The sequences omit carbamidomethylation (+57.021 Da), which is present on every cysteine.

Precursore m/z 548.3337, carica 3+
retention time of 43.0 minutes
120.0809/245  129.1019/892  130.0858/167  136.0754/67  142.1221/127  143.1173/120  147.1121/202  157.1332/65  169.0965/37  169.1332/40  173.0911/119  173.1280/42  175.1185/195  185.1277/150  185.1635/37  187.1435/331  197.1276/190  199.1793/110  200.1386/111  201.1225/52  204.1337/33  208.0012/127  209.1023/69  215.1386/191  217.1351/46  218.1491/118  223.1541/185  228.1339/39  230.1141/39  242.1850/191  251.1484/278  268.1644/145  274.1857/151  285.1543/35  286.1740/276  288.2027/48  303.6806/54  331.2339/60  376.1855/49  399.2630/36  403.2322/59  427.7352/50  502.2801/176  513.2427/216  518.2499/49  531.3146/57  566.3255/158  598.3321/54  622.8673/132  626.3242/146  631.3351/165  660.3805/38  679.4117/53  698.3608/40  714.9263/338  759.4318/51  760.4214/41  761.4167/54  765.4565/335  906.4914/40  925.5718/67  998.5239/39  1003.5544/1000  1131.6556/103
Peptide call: ITAIIKPFKLDEVR
Confidence: 0.99
Modified residues: none | Monoisotopic mass: 1641.9818 Da | Precursor error: -1.5 ppm | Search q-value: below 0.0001 | Neutral mass: 1641.979 Da | Stretches of unproven order: none
Explained peaks: 120.0809 (imm(F)), 157.1332 (int(AI-CO)), 173.0911 (int(TA)), 175.1185 (y1), 185.1277 (int(AI)), 187.1435 (a2), 197.1276 (b2-H2O), 215.1386 (b2), 242.1850 (int(IK)), 268.1644 (b3-H2O), 274.1857 (y2), 286.1740 (b3), 399.2630 (b4), 403.2322 (y3), 502.2801 (y8++), 518.2499 (y4), 566.3255 (y9++), 622.8673 (y10++), 631.3351 (y5), 679.4117 (y11++), 714.9263 (y12++), 759.4318 (y6), 765.4565 (y13++), 906.4914 (y7), 1003.5544 (y8), 1131.6556 (y9)

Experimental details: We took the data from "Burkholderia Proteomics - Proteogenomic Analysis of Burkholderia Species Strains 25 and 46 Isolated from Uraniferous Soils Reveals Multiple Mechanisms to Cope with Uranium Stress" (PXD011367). The origin of the sample is Burkholderia sp. H5.7(2011). The sample: strain: SRS-46; genome: SAMN08567954; material: cells; treatment: uranyl nitrate; dose: 1000 µM uranium; time: 1 day; medium: 4 M medium with 0.04% yeast extract. enzyme=trypsin. The mass spectrometer used for acquisition was Q Exactive.